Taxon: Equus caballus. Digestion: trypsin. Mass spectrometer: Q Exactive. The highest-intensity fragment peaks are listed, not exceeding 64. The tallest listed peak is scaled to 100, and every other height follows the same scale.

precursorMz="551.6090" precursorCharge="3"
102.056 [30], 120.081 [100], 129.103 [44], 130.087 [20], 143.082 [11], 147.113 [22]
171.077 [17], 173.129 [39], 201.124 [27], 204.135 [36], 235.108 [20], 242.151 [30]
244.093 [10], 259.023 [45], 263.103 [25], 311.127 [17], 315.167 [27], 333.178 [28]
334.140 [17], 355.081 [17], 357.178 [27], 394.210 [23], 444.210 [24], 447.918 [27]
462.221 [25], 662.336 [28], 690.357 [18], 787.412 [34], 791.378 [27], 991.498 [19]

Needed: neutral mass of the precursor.
Subtract 1.00728 from the m/z and multiply the result by 3: 1651.805 Da.

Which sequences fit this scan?
LQDFASTVESLEEGK (99%)

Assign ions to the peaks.
120.081: imm. F; 129.103: y1-H2O; 173.129: internal-TV-CO; 204.135: y2; 102.056: imm. E; 242.151: b2; 333.178: y3; 791.378: y7; 357.178: b3; 201.124: internal-TV; 315.167: y3-H2O; 462.221: y4; 263.103: internal-DF; 444.210: y4-H2O; 147.113: y1; 130.087: y1-NH3; 235.108: internal-DF-CO; 334.140: internal-DFA; 244.093: internal-QD

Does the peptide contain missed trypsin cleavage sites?
No.